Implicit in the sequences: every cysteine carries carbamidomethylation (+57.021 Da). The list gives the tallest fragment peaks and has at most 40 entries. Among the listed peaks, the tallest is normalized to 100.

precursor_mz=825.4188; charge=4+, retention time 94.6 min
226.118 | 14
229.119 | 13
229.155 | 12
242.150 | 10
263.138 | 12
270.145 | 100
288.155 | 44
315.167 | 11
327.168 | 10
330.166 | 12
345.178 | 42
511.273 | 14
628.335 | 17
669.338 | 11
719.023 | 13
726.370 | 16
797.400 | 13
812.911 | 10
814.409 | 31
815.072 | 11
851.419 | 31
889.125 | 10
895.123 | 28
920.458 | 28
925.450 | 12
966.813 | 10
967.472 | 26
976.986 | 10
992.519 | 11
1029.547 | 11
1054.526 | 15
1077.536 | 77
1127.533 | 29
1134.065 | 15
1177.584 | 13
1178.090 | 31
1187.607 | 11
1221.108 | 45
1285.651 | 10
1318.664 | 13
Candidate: SSLITDLQSSISNLSQAKEELEQASQAHGAR (0.90)
Calculated mass: 3297.6437 Da
Precursor mass error: +0.7 ppm
Matched intensity: 62%
Cleavages seen: 13 of 30
From protein: Nuclear mitotic apparatus protein 1 (NUMA1, Q14980)
Location: 465-495
Organism: Homo sapiens
Measured neutral mass: 3297.646 Da
Residues the ladder does not order: S1-L3, T5-Q8, S12-N13, S15-Q16, A17-E22, S25-Q26, A27-R31
Fragment assignments:
229.119,internal-DL
242.150,internal-LQ
270.145,b3-H2O
288.155,b3
315.167,internal-ISN
330.166,internal-ITD
511.273,y5
726.370,y7
797.400,y8
812.911,y15++
814.409,y23+++
920.458,y17++
925.450,y9
966.813,y27+++
976.986,y18++
1077.536,y20++
1134.065,y21++
1177.584,y22++
1178.090,y22++ 13C
1187.607,b22++
1221.108,y23++

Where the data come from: The analysed material came from Homo sapiens. Sample details: material: lung tissue; clinical group: lung adenocarcinoma tumor; method: nanoLC-MS/MS, Q Exactive Plus, data-dependent, label-free. These are HCD spectra.